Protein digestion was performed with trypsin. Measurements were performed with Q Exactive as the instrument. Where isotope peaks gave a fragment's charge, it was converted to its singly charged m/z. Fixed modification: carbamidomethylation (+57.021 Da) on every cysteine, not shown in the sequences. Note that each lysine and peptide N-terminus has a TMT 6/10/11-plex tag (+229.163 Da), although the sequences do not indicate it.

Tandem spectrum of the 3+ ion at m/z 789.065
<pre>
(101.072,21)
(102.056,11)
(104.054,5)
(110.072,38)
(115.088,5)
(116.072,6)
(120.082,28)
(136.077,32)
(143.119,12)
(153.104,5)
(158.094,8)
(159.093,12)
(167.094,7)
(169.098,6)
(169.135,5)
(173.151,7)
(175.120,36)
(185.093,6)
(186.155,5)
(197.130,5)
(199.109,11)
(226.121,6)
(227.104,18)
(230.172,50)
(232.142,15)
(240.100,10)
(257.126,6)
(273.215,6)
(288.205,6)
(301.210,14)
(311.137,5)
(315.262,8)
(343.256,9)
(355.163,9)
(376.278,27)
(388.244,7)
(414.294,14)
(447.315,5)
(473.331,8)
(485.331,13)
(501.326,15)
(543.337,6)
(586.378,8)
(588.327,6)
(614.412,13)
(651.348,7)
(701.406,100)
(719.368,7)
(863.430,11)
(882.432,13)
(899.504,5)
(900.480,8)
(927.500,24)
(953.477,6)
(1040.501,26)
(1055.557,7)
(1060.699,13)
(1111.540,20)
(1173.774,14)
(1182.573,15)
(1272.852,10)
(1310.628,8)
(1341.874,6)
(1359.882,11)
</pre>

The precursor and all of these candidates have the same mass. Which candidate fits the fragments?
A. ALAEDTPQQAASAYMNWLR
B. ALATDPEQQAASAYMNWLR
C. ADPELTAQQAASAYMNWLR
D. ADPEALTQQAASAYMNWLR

Choice B (ALATDPEQQAASAYMNWLR). Totals of matched b and y ions: 15 for A, 17 for B, 13 for C and 13 for D.

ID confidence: 0.99
Peak assignments: 175.120 (y1), 288.205 (y2), 588.327 (y4), 719.368 (y5), 882.432 (y6), 953.477 (y7), 1040.501 (y8), 1111.540 (y9), 1182.573 (y10), 1310.628 (y11), 301.210 (b1), 414.294 (b2), 485.331 (b3), 586.378 (b4), 701.406 (b5), 927.500 (b7), 1055.557 (b8), 158.094 (y1-NH3), 273.215 (a1), 899.504 (a7), 199.109 (internal PE-CO), 227.104 (internal PE), 257.126 (internal QQ), 355.163 (internal PEQ), 101.072 (imm. Q), 102.056 (imm. E), 104.054 (imm. M), 136.077 (imm. Y), 159.093 (imm. W), 230.172 (whole tag)